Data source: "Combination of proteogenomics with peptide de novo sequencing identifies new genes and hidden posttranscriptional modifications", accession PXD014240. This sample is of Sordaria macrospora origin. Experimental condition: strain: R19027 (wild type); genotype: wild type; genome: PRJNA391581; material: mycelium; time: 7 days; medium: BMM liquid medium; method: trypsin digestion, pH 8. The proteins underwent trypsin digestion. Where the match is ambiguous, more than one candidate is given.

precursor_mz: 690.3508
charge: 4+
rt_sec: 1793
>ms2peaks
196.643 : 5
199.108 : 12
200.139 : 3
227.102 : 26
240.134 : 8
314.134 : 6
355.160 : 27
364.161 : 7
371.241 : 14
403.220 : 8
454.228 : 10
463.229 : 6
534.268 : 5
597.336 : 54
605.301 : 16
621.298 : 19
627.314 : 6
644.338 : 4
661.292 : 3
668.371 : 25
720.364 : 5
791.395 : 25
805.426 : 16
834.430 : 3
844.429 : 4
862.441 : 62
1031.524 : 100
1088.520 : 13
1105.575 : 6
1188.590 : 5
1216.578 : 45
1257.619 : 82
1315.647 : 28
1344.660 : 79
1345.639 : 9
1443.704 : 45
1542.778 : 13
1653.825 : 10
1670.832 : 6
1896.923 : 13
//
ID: KEPEHVAAPEQVVSPEPEHAPEPVR - 99%
Calculated monoisotopic mass: 2757.3722 Da; Mass error: +0.7 ppm; Share of listed intensity explained: 96%; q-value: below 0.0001; From protein: SH3 domain-containing protein (SMACR_07376, A0A8S8ZRZ9); Location: 80-104; Residues whose order the peaks leave open: K1-E2, P3-H5, P9-E10, P15-E16, P17-E18, P21-E22, P23-R25
Fragment assignments:
int. EP-CO	199.108
int. EP	227.102
b2-H2O	240.134
int. SPE	314.134
int. PEQ	355.160
int. PEH	364.161
y3	371.241
y7^2	403.220
int. PEQV	454.228
int. PEHV	463.229
int. PEHVA	534.268
y5	597.336
int. PEHVAA	605.301
b5	621.298
int. PEPEHA	661.292
y6	668.371
b6	720.364
b7	791.395
y7	805.426
y23^3	834.430
b8-H2O	844.429
b8	862.441
y9	1031.524
b10	1088.520
a11	1188.590
b11	1216.578
y11	1257.619
b12	1315.647
y12	1344.660
y13	1443.704
y14	1542.778
y15-NH3	1653.825
y15	1670.832
y17	1896.923